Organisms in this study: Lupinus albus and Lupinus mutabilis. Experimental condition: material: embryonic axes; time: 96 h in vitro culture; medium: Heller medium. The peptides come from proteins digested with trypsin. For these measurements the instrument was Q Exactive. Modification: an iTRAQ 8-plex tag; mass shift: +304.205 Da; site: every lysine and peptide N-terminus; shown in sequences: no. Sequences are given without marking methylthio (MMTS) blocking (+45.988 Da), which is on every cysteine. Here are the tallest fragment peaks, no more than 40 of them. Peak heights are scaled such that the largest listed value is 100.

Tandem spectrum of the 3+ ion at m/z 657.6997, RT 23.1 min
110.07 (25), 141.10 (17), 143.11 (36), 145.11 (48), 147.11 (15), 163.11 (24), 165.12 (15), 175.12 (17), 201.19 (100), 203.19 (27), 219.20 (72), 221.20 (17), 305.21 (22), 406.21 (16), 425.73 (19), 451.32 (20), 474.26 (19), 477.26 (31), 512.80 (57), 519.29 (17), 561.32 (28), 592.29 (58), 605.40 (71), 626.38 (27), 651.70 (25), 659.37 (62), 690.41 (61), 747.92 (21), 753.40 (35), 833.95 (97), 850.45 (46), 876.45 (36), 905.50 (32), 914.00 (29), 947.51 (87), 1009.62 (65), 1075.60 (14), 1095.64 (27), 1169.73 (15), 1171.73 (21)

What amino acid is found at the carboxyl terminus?
R, that is, arginine.

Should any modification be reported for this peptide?
Negative.

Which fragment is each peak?
* 175.12 = y1 +R
* 519.29 = y5
* 753.40 = y7 +PH
* 850.45 = y8 +P
* 425.73 = y8^2
* 947.51 = y9 +P
* 474.26 = y9^2
* 690.41 = y10^2 +K
* 747.92 = y11^2 +D
* 477.26 = b2 +GD
* 592.29 = b3 +D
* 512.80 = b4^2 +K
* 561.32 = b5^2 +P
* 651.70 = precursor-H2O^3
* 110.07 = imm(H)
* 305.21 = whole tag

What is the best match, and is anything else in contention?
1) GDDKPPPHLGSSR [99%]

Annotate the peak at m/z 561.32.
Ion b5^2 is the peak at m/z 561.32: the first 5 residues (GDDKP), charge 2+.

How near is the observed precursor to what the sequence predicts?
The calculated m/z equals 657.7004; accordingly, the error equals -1.1 ppm.

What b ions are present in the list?
b2, b3, b4 and b5.

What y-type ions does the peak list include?
y1, y5, y7, y8, y9, y10 and y11.